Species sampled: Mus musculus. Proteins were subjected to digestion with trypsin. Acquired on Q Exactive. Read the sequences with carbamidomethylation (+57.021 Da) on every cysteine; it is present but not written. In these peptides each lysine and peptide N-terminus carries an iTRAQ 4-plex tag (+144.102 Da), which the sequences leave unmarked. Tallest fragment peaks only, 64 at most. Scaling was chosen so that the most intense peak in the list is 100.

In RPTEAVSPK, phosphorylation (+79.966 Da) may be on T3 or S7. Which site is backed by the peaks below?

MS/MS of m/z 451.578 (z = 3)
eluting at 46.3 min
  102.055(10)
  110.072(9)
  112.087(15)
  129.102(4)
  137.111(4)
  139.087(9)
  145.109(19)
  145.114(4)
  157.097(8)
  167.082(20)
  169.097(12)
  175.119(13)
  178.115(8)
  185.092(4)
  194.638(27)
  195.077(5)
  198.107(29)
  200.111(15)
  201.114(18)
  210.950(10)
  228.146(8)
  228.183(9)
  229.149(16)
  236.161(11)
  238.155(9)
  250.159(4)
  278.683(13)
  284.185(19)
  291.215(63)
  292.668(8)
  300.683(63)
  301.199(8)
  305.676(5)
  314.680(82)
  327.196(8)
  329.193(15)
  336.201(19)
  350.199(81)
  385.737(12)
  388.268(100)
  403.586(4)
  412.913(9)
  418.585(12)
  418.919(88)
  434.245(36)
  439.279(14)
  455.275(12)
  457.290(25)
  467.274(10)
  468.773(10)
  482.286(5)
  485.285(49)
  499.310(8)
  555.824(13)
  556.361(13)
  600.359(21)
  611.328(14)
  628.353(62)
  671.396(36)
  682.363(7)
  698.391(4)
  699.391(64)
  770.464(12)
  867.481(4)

The observation of b4++ at 314.680, b5++ at 350.199 and b5 at 699.391 is consistent with S7 and inconsistent with T3. The site is S7: RPTEAVS[+79.9663]PK.

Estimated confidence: confident, 99%
Fragment assignments:
* 102.055 = Imm-E
* 112.087 = Imm-R-NH3
* 145.109 = tag ion
* 194.638 = y2++
* 229.149 = y3-H3PO4++
* 250.159 = b3++
* 278.683 = y4-H3PO4++
* 291.215 = y1
* 305.676 = b4-H2O++
* 314.680 = b4++
* 350.199 = b5++
* 388.268 = y2
* 418.919 = precursor-H3PO4+++
* 434.245 = b7-H3PO4++
* 457.290 = y3-H3PO4
* 482.286 = b3-NH3
* 499.310 = b3
* 556.361 = y4-H3PO4
* 600.359 = a4
* 611.328 = b4-NH3
* 628.353 = b4
* 671.396 = a5
* 682.363 = b5-NH3
* 699.391 = b5
* 867.481 = b7-H3PO4